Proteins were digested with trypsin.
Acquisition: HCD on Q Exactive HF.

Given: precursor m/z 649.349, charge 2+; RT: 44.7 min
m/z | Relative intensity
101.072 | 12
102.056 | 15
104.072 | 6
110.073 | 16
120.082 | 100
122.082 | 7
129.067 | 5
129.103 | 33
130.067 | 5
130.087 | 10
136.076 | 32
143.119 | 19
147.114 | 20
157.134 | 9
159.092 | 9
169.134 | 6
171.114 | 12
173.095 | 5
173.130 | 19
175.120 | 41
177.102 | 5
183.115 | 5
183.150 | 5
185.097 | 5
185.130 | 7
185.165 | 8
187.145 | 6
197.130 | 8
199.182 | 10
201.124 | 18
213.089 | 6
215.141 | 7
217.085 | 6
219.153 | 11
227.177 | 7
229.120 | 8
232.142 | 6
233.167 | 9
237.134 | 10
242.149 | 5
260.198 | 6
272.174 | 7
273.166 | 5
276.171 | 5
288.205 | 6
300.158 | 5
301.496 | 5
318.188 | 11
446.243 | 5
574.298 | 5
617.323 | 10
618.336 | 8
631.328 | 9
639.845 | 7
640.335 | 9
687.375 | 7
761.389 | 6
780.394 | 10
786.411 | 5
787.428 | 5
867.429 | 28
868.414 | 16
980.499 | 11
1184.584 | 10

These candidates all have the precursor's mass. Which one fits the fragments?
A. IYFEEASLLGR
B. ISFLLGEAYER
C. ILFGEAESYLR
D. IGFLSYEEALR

D. Matched b and y fragment ions: 3 for A, 3 for B, 5 for C and 8 for D.

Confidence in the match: almost certain, 99%
Peak annotations:
m/z 102.06: imm. E
m/z 120.08: imm. F
m/z 136.08: imm. Y
m/z 143.12: a(2)
m/z 157.13: int. AL-CO
m/z 171.11: b(2)
m/z 173.13: int. LS-CO
m/z 175.12: y(1)
m/z 183.12: int. LS-H2O
m/z 185.13: int. AL
m/z 201.12: int. LS
m/z 288.21: y(2)
m/z 300.16: y(5)-H2O²⁺
m/z 318.19: b(3)
m/z 617.32: y(5)
m/z 640.34: precursor-H2O²⁺
m/z 780.39: y(6)
m/z 867.43: y(7)
m/z 980.50: y(8)
m/z 1184.58: y(10)